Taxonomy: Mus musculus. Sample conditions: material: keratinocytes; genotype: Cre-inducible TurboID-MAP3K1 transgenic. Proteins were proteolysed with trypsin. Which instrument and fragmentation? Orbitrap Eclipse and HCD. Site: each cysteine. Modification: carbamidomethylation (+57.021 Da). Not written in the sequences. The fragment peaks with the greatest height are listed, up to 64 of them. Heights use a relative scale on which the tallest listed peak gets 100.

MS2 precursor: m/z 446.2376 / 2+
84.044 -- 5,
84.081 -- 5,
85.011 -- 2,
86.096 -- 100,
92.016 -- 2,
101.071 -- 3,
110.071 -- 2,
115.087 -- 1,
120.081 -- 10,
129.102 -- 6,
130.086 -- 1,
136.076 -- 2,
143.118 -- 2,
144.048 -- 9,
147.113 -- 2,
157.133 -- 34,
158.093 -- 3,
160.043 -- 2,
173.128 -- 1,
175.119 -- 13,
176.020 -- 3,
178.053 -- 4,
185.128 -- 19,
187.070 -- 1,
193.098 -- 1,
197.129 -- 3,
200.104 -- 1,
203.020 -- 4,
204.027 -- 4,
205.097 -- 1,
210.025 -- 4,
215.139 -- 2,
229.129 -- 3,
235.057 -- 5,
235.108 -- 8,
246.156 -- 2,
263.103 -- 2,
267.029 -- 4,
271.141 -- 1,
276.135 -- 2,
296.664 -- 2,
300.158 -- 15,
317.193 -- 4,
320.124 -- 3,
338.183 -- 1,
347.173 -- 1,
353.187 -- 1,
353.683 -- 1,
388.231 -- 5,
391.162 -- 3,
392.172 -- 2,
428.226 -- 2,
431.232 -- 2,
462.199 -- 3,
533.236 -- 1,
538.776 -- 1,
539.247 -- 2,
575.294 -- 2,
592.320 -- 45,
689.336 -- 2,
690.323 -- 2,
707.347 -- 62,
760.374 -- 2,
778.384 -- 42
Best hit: IADFGAAAR, 0.99
Modifications: none; Molecular formula: C39H62N12O12; Monoisotopic mass: 890.4610 Da; Share of listed intensity explained: 81%; Bond coverage: 7 of 8; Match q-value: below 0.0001; Organism: Mus musculus; Neutral mass: 890.461 Da; Stretches of unproven order: F4-G5
Marked peaks: 175.119 -> y(1), 246.156 -> y(2), 317.193 -> y(3), 388.231 -> y(4), 592.320 -> y(6), 296.664 -> y(6)++, 707.347 -> y(7), 778.384 -> y(8), 185.128 -> b(2), 300.158 -> b(3), 158.093 -> y(1)-NH3, 229.129 -> y(2)-NH3, 428.226 -> y(5)-NH3, 689.336 -> y(7)-H2O, 690.323 -> y(7)-NH3, 760.374 -> y(8)-H2O, 157.133 -> a(2), 187.070 -> internal AD, 200.104 -> internal GAA, 205.097 -> internal FG, 235.108 -> internal DF-CO, 263.103 -> internal DF, 271.141 -> internal GAAA, 276.135 -> internal FGA, 320.124 -> internal DFG, 347.173 -> internal FGAA, 391.162 -> internal ADFG, 86.096 -> immonium L/I, 120.081 -> immonium F